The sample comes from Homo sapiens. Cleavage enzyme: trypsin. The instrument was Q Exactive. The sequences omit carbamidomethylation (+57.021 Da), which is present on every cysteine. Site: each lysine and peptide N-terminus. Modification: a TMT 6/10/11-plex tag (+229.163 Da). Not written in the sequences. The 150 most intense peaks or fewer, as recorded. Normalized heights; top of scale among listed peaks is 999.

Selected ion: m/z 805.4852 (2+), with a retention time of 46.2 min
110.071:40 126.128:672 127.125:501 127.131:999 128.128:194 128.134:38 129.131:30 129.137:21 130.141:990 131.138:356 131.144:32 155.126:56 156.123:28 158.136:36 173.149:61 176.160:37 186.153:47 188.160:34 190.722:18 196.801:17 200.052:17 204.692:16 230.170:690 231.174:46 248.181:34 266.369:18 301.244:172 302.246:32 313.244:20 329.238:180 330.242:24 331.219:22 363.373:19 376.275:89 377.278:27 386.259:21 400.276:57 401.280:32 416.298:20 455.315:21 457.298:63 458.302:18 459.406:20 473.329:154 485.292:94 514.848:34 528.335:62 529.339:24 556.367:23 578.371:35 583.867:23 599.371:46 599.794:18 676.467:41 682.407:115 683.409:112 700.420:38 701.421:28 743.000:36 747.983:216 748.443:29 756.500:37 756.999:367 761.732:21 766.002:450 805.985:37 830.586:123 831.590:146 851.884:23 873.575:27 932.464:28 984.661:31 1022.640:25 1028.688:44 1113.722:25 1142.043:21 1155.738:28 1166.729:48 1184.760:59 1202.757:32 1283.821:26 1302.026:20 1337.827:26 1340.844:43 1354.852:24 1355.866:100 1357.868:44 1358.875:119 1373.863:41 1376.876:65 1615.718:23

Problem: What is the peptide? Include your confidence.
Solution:
1. VAGAAT(+79.97)PKK: 0.98

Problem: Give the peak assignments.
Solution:
m/z 127.131: reporter ion
m/z 130.141: reporter ion
m/z 230.170: whole tag
m/z 126.128: reporter ion
m/z 127.125: reporter ion
m/z 131.138: reporter ion
m/z 128.128: reporter ion
m/z 329.238: b1+
m/z 301.244: a1+
m/z 830.586: y3+
m/z 682.407: b6-H3PO4+
m/z 376.275: y1+
m/z 457.298: b3+
m/z 528.335: b4+
m/z 400.276: b2+
m/z 231.174: whole tag iso1
m/z 599.371: b5+
m/z 128.134: reporter ion
m/z 756.500: precursor-H3PO4++
m/z 131.144: reporter ion
m/z 401.280: b2+ iso1
m/z 302.246: a1+ iso1
m/z 984.661: y5-H3PO4+
m/z 129.131: reporter ion
m/z 377.278: y1+ iso1
m/z 529.339: b4+ iso1
m/z 330.242: b1+ iso1
m/z 129.137: reporter ion
m/z 458.302: b3+ iso1

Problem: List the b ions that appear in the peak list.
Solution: b1, b2, b3, b4 and b5.

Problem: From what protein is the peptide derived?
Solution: Histone H1.3 (H1-3, P16402), residues 142 to 150.

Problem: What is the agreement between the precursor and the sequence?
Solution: The calculated m/z is 805.4859, so the error is -0.9 ppm.

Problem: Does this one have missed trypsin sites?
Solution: The number of missed sites is 1: after K8.